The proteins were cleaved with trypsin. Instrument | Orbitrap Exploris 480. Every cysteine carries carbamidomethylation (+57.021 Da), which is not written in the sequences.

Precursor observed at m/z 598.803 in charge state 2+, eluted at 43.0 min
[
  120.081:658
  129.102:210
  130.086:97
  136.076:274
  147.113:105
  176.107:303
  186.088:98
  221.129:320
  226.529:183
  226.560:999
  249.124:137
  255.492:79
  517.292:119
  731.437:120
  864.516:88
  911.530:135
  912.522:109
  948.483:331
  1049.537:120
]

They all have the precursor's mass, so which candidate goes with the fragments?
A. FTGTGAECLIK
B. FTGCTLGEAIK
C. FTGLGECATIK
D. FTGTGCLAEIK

Final answer: B, FTGCTLGEAIK. Count of matched b and y ions: 4 for A, 6 for B, 4 for C and 4 for D.

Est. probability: 99%
What each peak is: 147.113 -> y1 | 517.292 -> y5 | 731.437 -> y7 | 948.483 -> y9 | 1049.537 -> y10 | 249.124 -> b2 | 129.102 -> y1-H2O | 130.086 -> y1-NH3 | 221.129 -> a2 | 120.081 -> F immonium